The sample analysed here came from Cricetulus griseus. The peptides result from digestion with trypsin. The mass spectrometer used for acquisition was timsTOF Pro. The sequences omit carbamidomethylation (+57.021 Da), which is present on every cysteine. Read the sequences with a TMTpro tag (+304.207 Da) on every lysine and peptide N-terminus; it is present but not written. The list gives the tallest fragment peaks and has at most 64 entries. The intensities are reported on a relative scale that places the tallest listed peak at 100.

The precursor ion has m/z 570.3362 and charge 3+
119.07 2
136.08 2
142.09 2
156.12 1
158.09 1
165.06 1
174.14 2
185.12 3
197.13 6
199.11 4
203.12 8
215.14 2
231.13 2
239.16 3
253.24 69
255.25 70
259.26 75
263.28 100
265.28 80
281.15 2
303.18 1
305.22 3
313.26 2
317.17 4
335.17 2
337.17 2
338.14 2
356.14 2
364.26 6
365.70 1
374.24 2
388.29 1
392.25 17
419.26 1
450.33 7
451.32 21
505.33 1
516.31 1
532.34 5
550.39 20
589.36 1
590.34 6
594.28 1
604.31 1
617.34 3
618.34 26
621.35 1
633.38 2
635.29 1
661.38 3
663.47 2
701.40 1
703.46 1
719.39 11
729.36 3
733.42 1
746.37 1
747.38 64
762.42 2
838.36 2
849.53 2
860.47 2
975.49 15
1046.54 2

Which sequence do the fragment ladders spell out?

Since the precursor at m/z 570.3362 has charge 3+, its neutral mass is 1707.987 Da.

y ladder as read from the C-terminus, with water plus a proton (19.018) as the base:
y1 451.32: +432.30 = K(+304.21)
y2 550.39: +99.07 = V
y3 663.47: +113.08 = L/I
y? 849.53: +186.06 = possibly W, or A + D, or E + G
Beyond the last y ion, up to the whole peptide (MH+): 859.46 = a gap that this step does not resolve

b ions, from the N-terminus, starting at a proton (1.007):
b1 392.25: +391.24 = S with the terminal +304.21
b3 618.34: +226.09 = possibly E + P
b4 747.38: +129.04 = E
b5 860.47: +113.09 = L/I
b6 975.49: +115.02 = D
b7 1046.54: +71.05 = A
Delta (MH+ - H2O - last b): 644.44 = a gap that this step does not resolve

Combined: S(226.09 Da)ELDALVK. These steps give only the mass of each gap. Read L as L or I.

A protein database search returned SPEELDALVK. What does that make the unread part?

226.09 Da is PE, whose residues add up to 226.095.
Whole peptide: calculated 1707.990 Da, measured 1707.987.

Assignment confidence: 99%
Matched peaks:
392.25 b1
451.32 y1
550.39 y2
590.34 a3
618.34 b3
663.47 y3
719.39 a4
747.38 b4
849.53 y5
860.47 b5
975.49 b6
1046.54 b7